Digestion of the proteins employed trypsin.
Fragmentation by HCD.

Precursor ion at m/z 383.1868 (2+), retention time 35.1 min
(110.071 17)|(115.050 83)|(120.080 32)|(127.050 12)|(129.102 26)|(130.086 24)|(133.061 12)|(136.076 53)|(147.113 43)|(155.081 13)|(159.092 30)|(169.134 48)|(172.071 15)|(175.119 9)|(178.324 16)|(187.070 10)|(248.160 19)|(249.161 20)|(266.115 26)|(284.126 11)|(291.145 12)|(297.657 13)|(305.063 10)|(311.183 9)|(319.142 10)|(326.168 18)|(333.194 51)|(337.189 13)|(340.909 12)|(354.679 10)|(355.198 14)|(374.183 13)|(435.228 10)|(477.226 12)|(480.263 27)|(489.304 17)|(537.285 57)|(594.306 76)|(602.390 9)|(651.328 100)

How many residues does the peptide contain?
Its length is 8 residues.

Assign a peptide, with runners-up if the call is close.
GGGGGFWK (0.99)

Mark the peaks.
  115.05 b2+
  120.08 imm. F
  129.10 y1-H2O+
  130.09 y1-NH3+
  147.11 y1+
  159.09 imm. W
  172.07 b3+
  297.66 y5++
  319.14 internal GGGF
  326.17 y6++
  333.19 y2+
  354.68 y7++
  374.18 p-H2O++
  480.26 y3+
  537.29 y4+
  594.31 y5+
  651.33 y6+

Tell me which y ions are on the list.
y1, y2, y3, y4, y5, y6 and y7.

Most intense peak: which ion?
m/z 651.328 corresponds to y6+, i.e. the last 6 residues (GGGFWK), charge 1+.

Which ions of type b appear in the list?
b2 and b3.

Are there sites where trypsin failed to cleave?
Missed cleavages: none.